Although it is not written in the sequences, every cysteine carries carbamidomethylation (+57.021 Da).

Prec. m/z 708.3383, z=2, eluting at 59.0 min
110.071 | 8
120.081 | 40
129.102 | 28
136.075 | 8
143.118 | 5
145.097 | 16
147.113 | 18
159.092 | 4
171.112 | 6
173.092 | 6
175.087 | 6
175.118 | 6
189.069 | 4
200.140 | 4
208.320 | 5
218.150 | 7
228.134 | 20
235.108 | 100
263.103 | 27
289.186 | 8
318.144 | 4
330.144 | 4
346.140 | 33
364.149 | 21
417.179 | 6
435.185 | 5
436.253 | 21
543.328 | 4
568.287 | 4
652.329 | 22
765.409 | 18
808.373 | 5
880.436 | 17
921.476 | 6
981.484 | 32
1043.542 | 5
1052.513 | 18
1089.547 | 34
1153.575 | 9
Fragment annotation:
mz,ion
235.108,a2
120.081,immonium F
346.140,b3-H2O
981.484,y9
129.102,y1-H2O
263.103,b2
652.329,y6
436.253,y4
364.149,b3
765.409,y7
147.113,y1
1052.513,y10
880.436,y8
145.097,internal TA-CO
1153.575,y11
289.186,y3
218.150,y2
417.179,b4-H2O
173.092,internal TA
435.185,b4
568.287,y11-H2O(2+)
200.140,y2-H2O
Candidate sequences: {"DFTATDLSEFAAK": "secure, 99%"}
Monoisotopic mass: 1414.6616 Da; Mass error: +0.3 ppm; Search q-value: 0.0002; Order taken from the database: D1-F2, S8-E9

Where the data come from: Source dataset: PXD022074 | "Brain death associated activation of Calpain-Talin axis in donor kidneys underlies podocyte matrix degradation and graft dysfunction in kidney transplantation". Organism of origin: Homo sapiens. The sample: run type: fraction series; material: kidney cortex biopsy, pooled; fraction: gel slice 14. The proteins underwent trypsin digestion. Spectrometer: Q Exactive HF.